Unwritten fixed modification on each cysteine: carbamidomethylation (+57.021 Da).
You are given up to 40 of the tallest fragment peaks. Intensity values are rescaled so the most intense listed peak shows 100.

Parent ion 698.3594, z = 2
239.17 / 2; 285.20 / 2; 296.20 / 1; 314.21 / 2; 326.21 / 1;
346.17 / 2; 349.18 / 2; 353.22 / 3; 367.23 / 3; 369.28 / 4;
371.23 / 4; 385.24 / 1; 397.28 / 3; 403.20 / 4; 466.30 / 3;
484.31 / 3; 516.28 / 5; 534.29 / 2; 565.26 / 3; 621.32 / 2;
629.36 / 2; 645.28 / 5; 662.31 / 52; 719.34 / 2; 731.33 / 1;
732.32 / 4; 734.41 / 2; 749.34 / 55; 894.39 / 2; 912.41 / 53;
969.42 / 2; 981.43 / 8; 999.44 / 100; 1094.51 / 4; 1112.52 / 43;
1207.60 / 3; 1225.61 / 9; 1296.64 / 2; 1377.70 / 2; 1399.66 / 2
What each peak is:
y3 349.18
y5 565.26
y6 662.31
y7 749.34
y8 912.41
y9 999.44
y10 1112.52
y11 1225.61
y12 1296.64
b4 397.28
b5 484.31
b7 734.41
y6-NH3 645.28
y7-H2O 731.33
y7-NH3 732.32
y8-H2O 894.39
y9-H2O 981.43
y10-H2O 1094.51
y11-H2O 1207.60
b5-H2O 466.30
b6-H2O 629.36
a4 369.28
internal LLS-H2O 296.20
internal LLS 314.21
internal ALLS 385.24
Suggested sequence: VALLSYSPSESSR [firm]
Molecular formula: C60H98N16O22
Theoretical neutral mass: 1394.7042 Da
Precursor error: +0.1 ppm
Intensity explained: 91%
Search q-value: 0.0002
Source protein: Collagen alpha-5(VI) chain (Col6a5, A6H584)
Taxon: Mus musculus

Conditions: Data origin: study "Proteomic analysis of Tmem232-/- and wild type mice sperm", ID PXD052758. The sample derives from Mus musculus. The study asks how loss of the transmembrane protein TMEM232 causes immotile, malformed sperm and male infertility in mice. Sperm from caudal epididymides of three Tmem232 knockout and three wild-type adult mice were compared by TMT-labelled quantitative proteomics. Recorded for this sample: material: sperm from caudal epididymis; time: 8 weeks old; multiplexed genotypes: Tmem232 knockout and wild type. For digestion, trypsin was used. Analysis was carried out on timsTOF Pro. Multiply charged fragments may be listed at their singly charged m/z, since the data were charge-deconvoluted.